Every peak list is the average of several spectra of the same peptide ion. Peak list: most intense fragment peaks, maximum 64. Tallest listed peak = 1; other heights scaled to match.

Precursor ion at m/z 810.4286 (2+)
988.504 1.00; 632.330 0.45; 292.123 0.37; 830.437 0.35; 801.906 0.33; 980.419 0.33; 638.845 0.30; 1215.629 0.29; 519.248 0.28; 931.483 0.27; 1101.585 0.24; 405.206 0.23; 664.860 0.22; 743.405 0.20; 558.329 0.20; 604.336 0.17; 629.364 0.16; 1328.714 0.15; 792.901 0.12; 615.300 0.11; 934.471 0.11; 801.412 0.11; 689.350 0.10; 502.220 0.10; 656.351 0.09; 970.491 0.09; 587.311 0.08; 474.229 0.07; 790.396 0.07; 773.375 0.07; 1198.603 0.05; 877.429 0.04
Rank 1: YQLNLGTSNAGGGLVR
Probability correct: 99%
PTMs: none
Elemental formula: C69H114N22O23
Calculated mass: 1618.8427 Da
Marked peaks: b2 (292.12); b3 (405.21); b4-NH3 (502.22); b4 (519.25); y6 (558.33); a5 (604.34); b5-NH3 (615.30); y7 (629.36); b5 (632.33); y14-NH3²⁺ (656.35); y14²⁺ (664.86); b6 (689.35); y8 (743.41); b7-NH3 (773.38); b7 (790.40); parent-H2O²⁺ (801.41); parent-NH3²⁺ (801.91); y9 (830.44); b8 (877.43); y10 (931.48); y11-H2O (970.49); y11 (988.50); y12 (1101.59); y13-NH3 (1198.60); y13 (1215.63); y14 (1328.71)

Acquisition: In terms of species, the sample is from Zea mays. Which fragmentation method? CID.